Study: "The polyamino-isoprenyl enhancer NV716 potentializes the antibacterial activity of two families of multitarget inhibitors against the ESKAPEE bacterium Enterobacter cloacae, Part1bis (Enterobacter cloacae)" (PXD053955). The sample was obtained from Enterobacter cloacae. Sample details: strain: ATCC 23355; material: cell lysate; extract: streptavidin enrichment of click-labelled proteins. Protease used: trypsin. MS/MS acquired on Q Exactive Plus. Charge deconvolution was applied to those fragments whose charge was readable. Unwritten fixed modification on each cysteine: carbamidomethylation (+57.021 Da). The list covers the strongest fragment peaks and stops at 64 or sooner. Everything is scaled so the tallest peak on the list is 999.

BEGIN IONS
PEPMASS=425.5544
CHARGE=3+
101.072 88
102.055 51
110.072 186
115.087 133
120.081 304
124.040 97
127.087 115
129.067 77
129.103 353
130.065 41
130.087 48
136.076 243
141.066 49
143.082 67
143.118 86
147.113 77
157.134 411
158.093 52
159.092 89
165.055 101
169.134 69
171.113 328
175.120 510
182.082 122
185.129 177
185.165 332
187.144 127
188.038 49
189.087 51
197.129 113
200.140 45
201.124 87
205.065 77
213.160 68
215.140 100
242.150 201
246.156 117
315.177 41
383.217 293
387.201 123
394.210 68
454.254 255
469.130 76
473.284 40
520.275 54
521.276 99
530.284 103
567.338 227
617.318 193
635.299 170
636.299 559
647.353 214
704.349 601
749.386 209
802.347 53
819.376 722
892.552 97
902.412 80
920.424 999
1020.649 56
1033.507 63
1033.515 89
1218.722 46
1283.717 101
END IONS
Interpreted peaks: [(175.120, "y1"), (246.156, "y2"), (383.217, "y3"), (530.284, "y4"), (617.318, "y5"), (704.349, "y6"), (819.376, "y7"), (920.424, "y8"), (1033.507, "y9"), (171.113, "b2"), (242.150, "b3"), (158.093, "y1-NH3"), (802.347, "y7-NH3"), (902.412, "y8-H2O"), (143.118, "a2"), (101.072, "internal GA-CO"), (129.067, "internal GA"), (157.134, "internal AL-CO"), (185.129, "internal AL"), (187.144, "internal LT-CO"), (197.129, "internal LT-H2O"), (215.140, "internal LT"), (110.072, "imm. H"), (120.081, "imm. F")]
Call: IGALTDSSFHAR 99%
Modifications: none
Theoretical neutral mass: 1273.6415 Da
Explained intensity: 55%
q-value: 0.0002
Observed mass: 1273.641 Da